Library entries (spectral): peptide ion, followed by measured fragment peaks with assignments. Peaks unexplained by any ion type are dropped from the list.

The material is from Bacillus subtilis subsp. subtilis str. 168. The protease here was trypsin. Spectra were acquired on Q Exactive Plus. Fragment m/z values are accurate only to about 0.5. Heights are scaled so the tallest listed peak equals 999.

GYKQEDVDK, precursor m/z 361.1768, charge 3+
477.36[30] [b(4)]
476.37[90] [y(4)]
431.47[999] [y(7)++]
422.62[164] [y(7)-H2O++ or y(7)-NH3++]
262.31[63] [y(2)]
221.04[72] [b(2)]
193.06[244] [a(2)]
147.19[28] [y(1)]
136.04[79] [Imm-Y]
Match confidence: 0.99

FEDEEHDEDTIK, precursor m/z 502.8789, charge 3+
857.45[14] [y(7)]
720.37[36] [y(6)]
680.61[311] [y(11)++ or b(11)++]
671.25[142] [y(11)-H2O++]
615.97[999] [y(10)++]
606.90[68] [y(10)-H2O++]
558.51[62] [y(9)++]
411.24[88] [y(10)+++]
361.27[39] [y(3)]
277.00[60] [b(2)]
249.03[106] [a(2)]
Match confidence: 0.99

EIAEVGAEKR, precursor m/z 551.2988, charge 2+
972.72[21] [y(9)]
927.59[29] [b(9)]
860.68[150] [y(8) isotope]
859.63[495] [y(8)]
841.45[28] [y(8)-H2O]
800.40[36] [b(8) isotope]
799.51[79] [b(8)]
789.65[67] [y(7) isotope]
788.52[213] [y(7)]
670.47[38] [b(7)]
660.54[243] [y(6) isotope]
659.51[999] [y(6)]
641.53[26] [y(6)-H2O]
561.39[187] [y(5) isotope]
560.38[839] [y(5)]
504.36[65] [y(4) isotope]
503.32[156] [y(4)]
486.74[164] [y(9)++]
443.24[85] [b(4)]
432.33[165] [y(3)]
430.39[550] [y(8)++]
394.85[61] [y(7)++]
330.37[279] [y(6)++]
314.20[34] [b(3)]
303.24[663] [y(2)]
215.12[114] [a(2)]
175.07[143] [y(1)]
Match confidence: 0.99